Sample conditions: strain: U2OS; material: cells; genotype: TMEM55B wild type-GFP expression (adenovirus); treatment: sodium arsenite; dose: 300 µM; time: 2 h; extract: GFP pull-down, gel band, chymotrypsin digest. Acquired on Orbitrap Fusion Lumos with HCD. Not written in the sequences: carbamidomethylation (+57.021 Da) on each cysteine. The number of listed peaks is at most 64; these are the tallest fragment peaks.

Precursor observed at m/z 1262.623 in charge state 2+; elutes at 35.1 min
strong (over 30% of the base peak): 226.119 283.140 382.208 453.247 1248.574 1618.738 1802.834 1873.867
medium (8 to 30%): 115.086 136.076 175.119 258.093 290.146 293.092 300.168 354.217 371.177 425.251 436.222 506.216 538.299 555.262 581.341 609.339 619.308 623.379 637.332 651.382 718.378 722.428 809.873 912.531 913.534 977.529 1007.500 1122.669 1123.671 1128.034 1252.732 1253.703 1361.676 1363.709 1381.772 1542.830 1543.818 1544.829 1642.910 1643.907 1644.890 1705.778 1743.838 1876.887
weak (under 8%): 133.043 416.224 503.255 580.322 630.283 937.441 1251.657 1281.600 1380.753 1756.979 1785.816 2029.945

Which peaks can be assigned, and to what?
175.119 y1 +R, 290.146 y2 +D, 506.216 y4 +TD, 619.308 y5 +L, 718.378 y6 +V, 1248.574 y10, 1361.676 y11 +I, 1618.738 y13 +PC, 809.873 y13++, 1705.778 y14 +S, 1802.834 y15 +P, 1873.867 y16 +A, 937.441 y16++, 2029.945 y18 +GV, 1128.034 y20++ +PQ, 651.382 b7, 722.428 b8 +A, 1785.816 y15-NH3, 226.119 int. PQ, 258.093 int. PC, 283.140 int. PQG, 371.177 int. PCI, 382.208 int. PQGV, 453.247 int. PQGVA, 555.262 int. PSPCI, 133.043 C(cam) immonium

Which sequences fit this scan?
GVIPQGVAPSPCIPCCLVLTDDR
Confidence: secure

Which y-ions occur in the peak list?
y1, y2, y4, y5, y6, y10, y11, y13, y14, y15, y16, y18 and y20.

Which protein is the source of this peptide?
Pleckstrin homology domain-containing family M member 2 (PLEKHM2, Q8IWE5), residues 875 to 897.